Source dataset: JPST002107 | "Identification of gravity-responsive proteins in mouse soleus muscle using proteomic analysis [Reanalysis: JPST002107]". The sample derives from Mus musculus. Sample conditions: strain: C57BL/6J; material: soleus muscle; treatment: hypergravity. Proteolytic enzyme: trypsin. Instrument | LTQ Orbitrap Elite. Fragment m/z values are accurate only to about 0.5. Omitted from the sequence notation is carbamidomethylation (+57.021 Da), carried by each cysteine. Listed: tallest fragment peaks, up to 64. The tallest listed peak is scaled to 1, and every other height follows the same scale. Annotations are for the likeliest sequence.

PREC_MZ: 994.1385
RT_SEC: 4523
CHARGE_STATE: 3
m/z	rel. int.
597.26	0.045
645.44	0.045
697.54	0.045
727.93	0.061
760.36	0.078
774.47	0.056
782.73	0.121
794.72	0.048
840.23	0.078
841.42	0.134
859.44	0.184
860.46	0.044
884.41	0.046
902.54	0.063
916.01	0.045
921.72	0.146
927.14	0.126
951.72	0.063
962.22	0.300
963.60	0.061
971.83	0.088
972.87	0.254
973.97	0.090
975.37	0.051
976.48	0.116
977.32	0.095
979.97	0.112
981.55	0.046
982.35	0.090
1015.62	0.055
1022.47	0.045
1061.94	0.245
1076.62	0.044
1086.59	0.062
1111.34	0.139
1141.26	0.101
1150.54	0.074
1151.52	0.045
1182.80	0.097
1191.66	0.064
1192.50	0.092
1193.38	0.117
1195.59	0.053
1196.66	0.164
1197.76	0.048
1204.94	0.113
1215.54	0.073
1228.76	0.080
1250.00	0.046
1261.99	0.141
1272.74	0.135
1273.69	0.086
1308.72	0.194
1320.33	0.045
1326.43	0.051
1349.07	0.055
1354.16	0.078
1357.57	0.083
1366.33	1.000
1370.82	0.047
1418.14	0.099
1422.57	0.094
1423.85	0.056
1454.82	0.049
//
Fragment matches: y5 (645.44) | y6 +E (774.47) | y7 +Q (902.54) | y8 +I (1015.62) | y9 +A (1086.59) | y10 +E (1215.54) | y11 +G (1272.74) | y16^2 (916.01) | y17^2 +Q (979.97) | y18^2 +Y (1061.94) | y19^2 +V (1111.34) | y20^2 +Y (1192.50) | y24^2 (1422.57) | b5 (597.26) | b6 +Y (760.36) | b7 +V (859.44) | b8 +Y (1022.47) | b9 +Q (1150.54) | b24^2 (1418.14) | y7-18 (884.41) | b7-18 (841.42) | b7 13C (860.46) | b9 13C (1151.52) | y11 13C (1273.69)
Plausible peptides:
1. HIDCAYVYQNESEVGEAIQEKIQEK, almost certain
Mods: only the fixed ones | Formula: C128H198N34O46S | Calculated monoisotopic mass: 2979.3920 Da | Precursor error: +0.6 ppm | Intensity explained: 31% | Taxon: Mus musculus | Measured neutral mass: 2979.394 Da | Order not fixed by the main ion series: I2-A5, N10-V14, K21-E24